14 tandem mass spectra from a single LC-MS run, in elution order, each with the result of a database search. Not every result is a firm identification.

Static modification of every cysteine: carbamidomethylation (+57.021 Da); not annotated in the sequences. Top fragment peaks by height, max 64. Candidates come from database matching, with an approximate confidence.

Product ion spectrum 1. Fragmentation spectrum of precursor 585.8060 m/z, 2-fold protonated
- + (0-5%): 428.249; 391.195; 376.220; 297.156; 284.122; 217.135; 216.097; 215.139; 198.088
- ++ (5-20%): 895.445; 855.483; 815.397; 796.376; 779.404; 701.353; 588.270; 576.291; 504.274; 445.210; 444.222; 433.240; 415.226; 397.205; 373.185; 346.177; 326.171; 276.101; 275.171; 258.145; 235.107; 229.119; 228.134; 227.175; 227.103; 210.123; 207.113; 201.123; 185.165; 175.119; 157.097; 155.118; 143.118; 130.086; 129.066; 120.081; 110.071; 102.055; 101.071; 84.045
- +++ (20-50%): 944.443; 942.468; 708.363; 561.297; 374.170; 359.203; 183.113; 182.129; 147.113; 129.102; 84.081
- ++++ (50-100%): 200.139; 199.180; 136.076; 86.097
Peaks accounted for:
y(1)+ 147.113
y(2)+ 275.171
y(3)+ 376.220
y(4)+ 433.240
y(5)+ 504.274
y(6)+ 561.297
y(7)+ 708.363
y(8)+ 779.404
y(9)+ 942.468
b(2)+ 228.134
b(3)+ 391.195
y(1)-H2O+ 129.102
y(1)-NH3+ 130.086
y(2)-NH3+ 258.145
y(4)-H2O+ 415.226
y(7)-NH3++ 346.177
b(2)-H2O+ 210.123
b(3)-H2O+ 373.185
b(3)-NH3+ 374.170
b(4)-H2O+ 444.222
b(4)-NH3+ 445.210
a(1)+ 101.071
a(2)+ 200.139
precursor-H2O++ 576.291
GA internal 129.066
YA-CO internal 207.113
YA internal 235.107
immonium Q-NH3 84.045
immonium K-NH3 84.081
immonium F 120.081
immonium Y 136.076
Sequence: QVYAFGAGTQK via the M+1 peak
Conf.: 99%
Calculated monoisotopic mass: 1168.5877 Da

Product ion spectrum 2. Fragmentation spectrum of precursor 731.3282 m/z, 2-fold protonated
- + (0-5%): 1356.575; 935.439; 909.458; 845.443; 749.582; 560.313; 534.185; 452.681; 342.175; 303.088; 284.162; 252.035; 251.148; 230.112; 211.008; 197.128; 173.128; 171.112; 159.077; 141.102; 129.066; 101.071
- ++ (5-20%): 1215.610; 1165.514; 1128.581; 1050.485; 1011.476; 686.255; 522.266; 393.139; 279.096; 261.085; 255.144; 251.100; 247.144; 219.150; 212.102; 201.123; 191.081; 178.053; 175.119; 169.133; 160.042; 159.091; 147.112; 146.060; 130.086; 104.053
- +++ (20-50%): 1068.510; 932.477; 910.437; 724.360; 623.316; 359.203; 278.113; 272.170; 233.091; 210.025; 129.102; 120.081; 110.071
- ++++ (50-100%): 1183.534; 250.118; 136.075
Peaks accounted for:
y(1)+ 175.119
y(2)+ 272.170
y(3)+ 359.203
y(4)+ 522.266
y(5)+ 623.316
y(6)+ 724.360
y(7)+ 910.437
y(8)+ 1011.476
y(9)+ 1068.510
y(10)+ 1183.534
b(2)+ 278.113
b(3)+ 393.139
y(2)-NH3+ 255.144
y(3)-NH3+ 342.175
y(10)-H2O+ 1165.514
b(2)-NH3+ 261.085
b(5)-NH3+ 534.185
a(2)+ 250.118
GT internal 159.077
YS-H2O internal 233.091
YS internal 251.100
YD internal 279.096
immonium Y 136.075
immonium W 159.091
Sequence: NYDGTWTTYSPR via the M+1 peak
Conf.: 99%
Calculated monoisotopic mass: 1459.6368 Da

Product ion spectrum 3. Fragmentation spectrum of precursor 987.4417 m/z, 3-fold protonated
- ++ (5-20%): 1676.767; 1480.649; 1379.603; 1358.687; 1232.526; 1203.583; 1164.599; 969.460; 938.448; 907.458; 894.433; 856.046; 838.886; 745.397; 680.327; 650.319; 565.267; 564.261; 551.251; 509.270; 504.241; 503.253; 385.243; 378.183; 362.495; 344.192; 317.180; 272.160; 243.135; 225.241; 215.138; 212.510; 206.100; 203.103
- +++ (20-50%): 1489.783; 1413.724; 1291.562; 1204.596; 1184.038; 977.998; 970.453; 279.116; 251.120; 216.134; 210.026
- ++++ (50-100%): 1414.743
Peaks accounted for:
y(4)+ 509.270
y(9)+ 938.448
y(22)++ 1184.038
y(24)++ 1291.562
b(2)+ 279.116
b(3)+ 378.183
y(2)-H2O+ 216.134
y(3)-H2O+ 344.192
a(2)+ 251.120
Sequence: MFVNTPNALEGNNTDKCDTAAADFQSK via the M+1 peak
Conf.: 50%
Other contenders: MFVN[+0.9840]TPNALEGNNTDKCDTAAADFQSK (confidence 10%)
Either deamidation, or the instrument picked a heavier isotope.

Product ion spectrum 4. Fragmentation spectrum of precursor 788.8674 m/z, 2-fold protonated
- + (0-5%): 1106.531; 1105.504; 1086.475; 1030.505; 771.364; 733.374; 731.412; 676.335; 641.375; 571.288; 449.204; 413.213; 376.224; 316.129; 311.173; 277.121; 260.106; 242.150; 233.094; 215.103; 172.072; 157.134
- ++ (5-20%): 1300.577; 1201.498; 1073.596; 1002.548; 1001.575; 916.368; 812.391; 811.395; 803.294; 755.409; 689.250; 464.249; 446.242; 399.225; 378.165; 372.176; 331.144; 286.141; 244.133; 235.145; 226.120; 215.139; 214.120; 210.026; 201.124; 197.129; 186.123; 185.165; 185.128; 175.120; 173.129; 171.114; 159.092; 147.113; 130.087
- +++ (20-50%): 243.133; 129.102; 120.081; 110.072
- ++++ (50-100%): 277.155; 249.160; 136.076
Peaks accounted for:
y(6)+ 689.250
y(7)+ 803.294
y(8)+ 916.368
y(10)+ 1086.475
y(11)+ 1201.498
y(12)+ 1300.577
b(2)+ 277.155
b(3)+ 376.224
a(2)+ 249.160
AV internal 171.114
GN internal 172.072
VD internal 215.103
VDA internal 286.141
YVD internal 378.165
DAVI internal 399.225
YVDA internal 449.204
immonium H 110.072
immonium Y 136.076
Sequence: IYVDAVINHMCGNA
Conf.: 80%

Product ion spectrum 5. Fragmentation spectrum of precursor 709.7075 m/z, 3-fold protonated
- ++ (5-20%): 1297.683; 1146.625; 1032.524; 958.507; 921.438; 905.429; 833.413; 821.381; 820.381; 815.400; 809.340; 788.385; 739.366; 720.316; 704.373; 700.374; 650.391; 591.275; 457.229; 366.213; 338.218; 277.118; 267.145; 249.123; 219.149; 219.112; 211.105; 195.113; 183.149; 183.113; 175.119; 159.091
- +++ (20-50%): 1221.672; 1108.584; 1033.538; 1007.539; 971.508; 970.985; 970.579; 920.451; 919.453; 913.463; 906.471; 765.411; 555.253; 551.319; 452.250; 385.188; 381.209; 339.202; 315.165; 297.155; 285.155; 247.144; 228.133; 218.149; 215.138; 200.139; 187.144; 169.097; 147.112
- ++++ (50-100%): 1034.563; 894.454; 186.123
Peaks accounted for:
y(1)+ 147.112
y(2)+ 218.149
y(3)+ 381.209
y(4)+ 452.250
y(5)+ 551.319
y(6)+ 650.391
y(7)+ 765.411
y(8)+ 894.454
y(9)+ 1007.539
y(10)+ 1108.584
y(11)+ 1221.672
y(16)++ 906.471
y(17)++ 970.985
b(2)+ 186.123
b(3)+ 315.165
b(5)+ 591.275
b(6)+ 720.316
b(8)+ 905.429
y(2)-H2O+ 200.139
b(2)-NH3+ 169.097
b(3)-H2O+ 297.155
LT-CO internal 187.144
LT internal 215.138
EF-CO internal 249.123
EF internal 277.118
LEDV internal 457.229
Sequence: GKEFEEGKLTLEDVVAYAK via the M+1 peak
Conf.: 99%
Calculated monoisotopic mass: 2125.0943 Da

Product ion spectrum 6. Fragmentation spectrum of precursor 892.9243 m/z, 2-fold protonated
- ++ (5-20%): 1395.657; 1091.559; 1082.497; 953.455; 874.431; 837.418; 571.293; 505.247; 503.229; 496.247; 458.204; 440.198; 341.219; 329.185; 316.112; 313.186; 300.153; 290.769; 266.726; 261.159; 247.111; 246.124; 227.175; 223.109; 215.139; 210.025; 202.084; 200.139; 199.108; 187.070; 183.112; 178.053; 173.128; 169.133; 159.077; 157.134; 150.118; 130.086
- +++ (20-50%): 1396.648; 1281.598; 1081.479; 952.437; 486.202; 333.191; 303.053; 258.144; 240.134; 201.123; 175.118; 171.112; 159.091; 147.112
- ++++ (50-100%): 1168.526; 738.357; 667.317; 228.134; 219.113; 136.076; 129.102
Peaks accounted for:
y(1)+ 147.112
y(2)+ 333.191
y(3)+ 496.247
y(5)+ 667.317
y(6)+ 738.357
y(7)+ 837.418
y(8)+ 952.437
y(9)+ 1081.479
y(10)+ 1168.526
y(11)+ 1281.598
y(12)+ 1395.657
b(2)+ 171.112
b(3)+ 258.144
b(5)+ 503.229
y(1)-H2O+ 129.102
y(1)-NH3+ 130.086
b(3)-H2O+ 240.134
b(5)-NH3+ 486.202
LS-CO internal 173.128
LS-H2O internal 183.112
NL-CO internal 200.139
LS internal 201.123
NL internal 228.134
immonium Y 136.076
immonium W 159.091
Sequence: IGSMNLSEDVAGNYWK via the M+1 peak
Conf.: 99%
Calculated monoisotopic mass: 1782.8247 Da

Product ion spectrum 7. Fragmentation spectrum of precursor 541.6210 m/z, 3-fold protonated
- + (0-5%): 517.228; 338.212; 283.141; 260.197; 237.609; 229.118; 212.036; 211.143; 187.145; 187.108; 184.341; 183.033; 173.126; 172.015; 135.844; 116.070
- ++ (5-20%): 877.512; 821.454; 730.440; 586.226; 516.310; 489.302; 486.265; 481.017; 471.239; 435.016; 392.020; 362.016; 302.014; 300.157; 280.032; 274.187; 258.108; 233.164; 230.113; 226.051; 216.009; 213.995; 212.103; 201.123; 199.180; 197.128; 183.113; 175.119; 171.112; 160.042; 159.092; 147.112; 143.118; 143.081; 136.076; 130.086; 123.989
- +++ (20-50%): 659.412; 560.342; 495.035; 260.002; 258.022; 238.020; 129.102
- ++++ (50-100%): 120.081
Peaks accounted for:
y(1)+ 147.112
y(2)+ 260.197
y(5)+ 489.302
y(6)+ 560.342
y(7)+ 659.412
y(8)+ 730.440
y(9)+ 877.512
b(5)+ 517.228
y(1)-H2O+ 129.102
y(1)-NH3+ 130.086
y(4)-NH3++ 201.123
AAS-H2O internal 212.103
AAS internal 230.113
EAV internal 300.157
immonium F 120.081
Sequence: STQEAVEFAVAASALK via the M+1 peak
Conf.: 99%
Calculated monoisotopic mass: 1620.8359 Da

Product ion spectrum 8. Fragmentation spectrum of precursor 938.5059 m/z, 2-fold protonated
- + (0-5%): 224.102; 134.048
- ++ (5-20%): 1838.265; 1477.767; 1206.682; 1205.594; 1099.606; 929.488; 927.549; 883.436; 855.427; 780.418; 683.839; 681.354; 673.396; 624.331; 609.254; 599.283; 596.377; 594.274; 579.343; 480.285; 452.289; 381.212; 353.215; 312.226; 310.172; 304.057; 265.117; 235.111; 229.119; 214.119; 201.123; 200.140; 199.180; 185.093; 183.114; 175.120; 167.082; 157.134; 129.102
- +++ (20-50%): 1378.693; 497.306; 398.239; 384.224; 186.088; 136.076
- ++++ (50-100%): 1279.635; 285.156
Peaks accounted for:
y(2)+ 310.172
y(5)+ 624.331
y(6)+ 681.354
y(7)+ 780.418
y(11)+ 1279.635
y(12)+ 1378.693
y(13)+ 1477.767
b(2)+ 186.088
b(3)+ 285.156
b(4)+ 398.239
b(5)+ 497.306
b(6)+ 596.377
y(1)-H2O+ 129.102
b(4)-NH3+ 381.212
b(5)-NH3+ 480.285
b(6)-NH3+ 579.343
precursor-NH3++ 929.488
IS-H2O internal 183.114
IS internal 201.123
NV internal 214.119
EV internal 229.119
VLV internal 312.226
VGNI internal 384.224
PCLEV internal 599.283
immonium Y 136.076
Sequence: ANVLVVPCLEVGNISYK via the M+1 peak
Conf.: 98%
Calculated monoisotopic mass: 1873.9972 Da

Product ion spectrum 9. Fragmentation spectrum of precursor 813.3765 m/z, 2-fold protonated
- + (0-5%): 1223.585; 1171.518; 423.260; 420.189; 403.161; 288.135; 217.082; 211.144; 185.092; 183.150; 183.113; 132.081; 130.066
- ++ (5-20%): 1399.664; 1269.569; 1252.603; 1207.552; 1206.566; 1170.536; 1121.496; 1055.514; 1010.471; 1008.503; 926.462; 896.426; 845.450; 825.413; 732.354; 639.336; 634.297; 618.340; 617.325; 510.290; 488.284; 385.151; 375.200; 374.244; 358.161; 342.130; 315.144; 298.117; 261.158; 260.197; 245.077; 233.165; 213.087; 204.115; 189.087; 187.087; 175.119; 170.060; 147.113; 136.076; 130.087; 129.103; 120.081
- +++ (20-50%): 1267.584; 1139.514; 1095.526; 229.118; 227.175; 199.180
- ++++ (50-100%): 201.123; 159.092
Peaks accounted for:
y(1)+ 147.113
y(2)+ 260.197
y(3)+ 423.260
y(4)+ 510.290
y(5)+ 639.336
y(6)+ 825.413
y(7)+ 926.462
y(8)+ 1055.514
y(9)+ 1170.536
y(10)+ 1267.584
y(10)++ 634.297
b(2)+ 229.118
b(3)+ 358.161
y(1)-H2O+ 129.103
y(1)-NH3+ 130.087
a(2)+ 201.123
PD-CO internal 185.092
ES-CO internal 189.087
PD internal 213.087
ES internal 217.082
DE internal 245.077
TW internal 288.135
EPD internal 342.130
WES-H2O internal 385.151
WES internal 403.161
immonium Y 136.076
immonium W 159.092
Sequence: DIEPDETWESYLK via the M+1 peak
Conf.: 99%
Calculated monoisotopic mass: 1623.7304 Da

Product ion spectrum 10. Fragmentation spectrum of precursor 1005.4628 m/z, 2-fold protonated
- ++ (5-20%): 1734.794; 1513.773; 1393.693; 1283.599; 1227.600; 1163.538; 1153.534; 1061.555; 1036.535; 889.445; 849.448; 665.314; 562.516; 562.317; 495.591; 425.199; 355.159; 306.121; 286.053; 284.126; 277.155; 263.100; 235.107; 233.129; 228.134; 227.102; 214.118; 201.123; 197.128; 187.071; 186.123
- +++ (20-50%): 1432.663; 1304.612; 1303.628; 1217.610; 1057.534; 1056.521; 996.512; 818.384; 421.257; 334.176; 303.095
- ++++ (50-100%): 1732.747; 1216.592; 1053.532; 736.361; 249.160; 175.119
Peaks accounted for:
y(1)+ 175.119
y(3)+ 421.257
y(5)+ 665.314
y(6)+ 736.361
y(7)+ 849.448
y(8)+ 996.512
y(9)+ 1053.532
y(10)+ 1216.592
y(11)+ 1303.628
y(12)+ 1432.663
y(16)+ 1732.747
b(2)+ 277.155
b(3)+ 334.176
a(2)+ 249.160
GE internal 187.071
IGG internal 228.134
DF-CO internal 235.107
DF internal 263.100
Sequence: YIGGGEESYGFLAEDFVR via the M+1 peak
Conf.: 99%
Calculated monoisotopic mass: 2007.9214 Da

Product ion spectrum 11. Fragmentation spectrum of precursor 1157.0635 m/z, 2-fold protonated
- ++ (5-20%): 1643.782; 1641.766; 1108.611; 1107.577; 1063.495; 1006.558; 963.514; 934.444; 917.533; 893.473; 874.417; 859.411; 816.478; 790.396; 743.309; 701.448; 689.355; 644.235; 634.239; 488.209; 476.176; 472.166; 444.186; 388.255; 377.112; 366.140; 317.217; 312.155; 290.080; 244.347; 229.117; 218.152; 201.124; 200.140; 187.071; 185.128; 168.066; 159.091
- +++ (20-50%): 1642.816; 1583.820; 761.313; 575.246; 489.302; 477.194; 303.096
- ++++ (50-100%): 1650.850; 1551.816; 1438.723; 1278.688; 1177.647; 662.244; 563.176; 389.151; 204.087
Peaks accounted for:
y(2)+ 218.152
y(3)+ 317.217
y(4)+ 388.255
y(5)+ 489.302
y(7)+ 701.448
y(8)+ 816.478
y(9)+ 917.533
y(11)+ 1177.647
y(12)+ 1278.688
y(13)+ 1438.723
y(14)+ 1551.816
b(2)+ 187.071
b(5)+ 563.176
b(6)+ 662.244
b(7)+ 761.313
y(2)-H2O+ 200.140
y(2)-NH3+ 201.124
b(6)-H2O+ 644.235
b(7)-H2O+ 743.309
EV internal 229.117
CE internal 290.080
SCE internal 377.112
CEV internal 389.151
SCEV internal 476.176
PYTD internal 477.194
Sequence: DASCEVVICTPYTDLVTAVAK via the M+1 peak
Conf.: 90%
Calculated monoisotopic mass: 2311.1076 Da

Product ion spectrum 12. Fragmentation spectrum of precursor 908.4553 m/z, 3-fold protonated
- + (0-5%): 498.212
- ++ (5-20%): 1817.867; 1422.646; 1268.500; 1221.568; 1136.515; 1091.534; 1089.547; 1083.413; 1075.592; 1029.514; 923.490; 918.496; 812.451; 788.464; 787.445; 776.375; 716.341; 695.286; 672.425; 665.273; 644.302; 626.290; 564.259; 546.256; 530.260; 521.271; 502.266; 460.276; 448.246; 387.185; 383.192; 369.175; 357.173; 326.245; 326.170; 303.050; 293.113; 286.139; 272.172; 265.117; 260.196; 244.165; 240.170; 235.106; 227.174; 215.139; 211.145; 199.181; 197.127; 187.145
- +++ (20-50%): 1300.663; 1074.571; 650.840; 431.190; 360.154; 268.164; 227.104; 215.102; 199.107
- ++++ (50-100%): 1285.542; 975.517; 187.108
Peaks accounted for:
y(2)+ 260.196
y(4)+ 460.276
y(6)+ 672.425
y(7)+ 787.445
y(8)+ 918.496
y(9)+ 975.517
y(10)+ 1074.571
y(12)+ 1300.663
y(12)++ 650.840
b(2)+ 215.102
b(3)+ 286.139
b(4)+ 387.185
b(6)+ 665.273
b(9)++ 502.266
b(4)-H2O+ 369.175
a(2)+ 187.108
PEV internal 326.170
PEVG internal 383.192
Sequence: DVATYDLKPEMSAPEVGMDLVEAIK via the M+2 peak
Conf.: 99%
Calculated monoisotopic mass: 2720.3289 Da

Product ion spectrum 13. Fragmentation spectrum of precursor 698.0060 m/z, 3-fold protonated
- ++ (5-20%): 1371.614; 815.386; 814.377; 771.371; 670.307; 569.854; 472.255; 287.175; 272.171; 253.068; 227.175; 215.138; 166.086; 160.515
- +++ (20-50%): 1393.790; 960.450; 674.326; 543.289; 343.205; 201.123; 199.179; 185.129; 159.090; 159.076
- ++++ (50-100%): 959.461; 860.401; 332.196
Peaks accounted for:
y(2)+ 272.171
y(3)+ 343.205
y(4)+ 472.255
y(5)+ 543.289
y(6)+ 674.326
y(8)+ 860.401
y(9)+ 959.461
b(2)+ 185.129
b(3)+ 332.196
b(8)-H2O+ 815.386
GT internal 159.076
immonium W 159.090
Sequence: ALFMPN[+0.9840]GTWIVGEMAEAPR via the M+1 peak
Conf.: 90%
Calculated monoisotopic mass: 2089.9965 Da

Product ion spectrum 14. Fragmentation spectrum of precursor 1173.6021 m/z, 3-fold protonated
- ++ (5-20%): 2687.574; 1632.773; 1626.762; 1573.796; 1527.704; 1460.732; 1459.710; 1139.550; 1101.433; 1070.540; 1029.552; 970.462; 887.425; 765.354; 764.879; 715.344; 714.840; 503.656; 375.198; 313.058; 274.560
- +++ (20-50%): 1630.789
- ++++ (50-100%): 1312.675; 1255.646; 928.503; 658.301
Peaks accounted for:
y(3)+ 375.198
y(8)+ 928.503
y(9)+ 1029.552
y(11)+ 1255.646
y(12)+ 1312.675
y(14)+ 1573.796
y(15)+ 1630.789
b(12)++ 658.301
b(13)++ 714.840
b(13)++ iso1 715.344
Sequence: ALEDVNKAECNALVVFLGNFGPETPETLIAER via the M+2 peak
Conf.: 90%
Calculated monoisotopic mass: 3515.7606 Da

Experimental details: Sample conditions: organism: human gut metagenome; material: feces; clinical group: healthy; extract: protein fraction from sequential DNA/RNA/protein extraction, in-gel tryptic digest. Enzyme: trypsin. Data acquired on Q Exactive HF.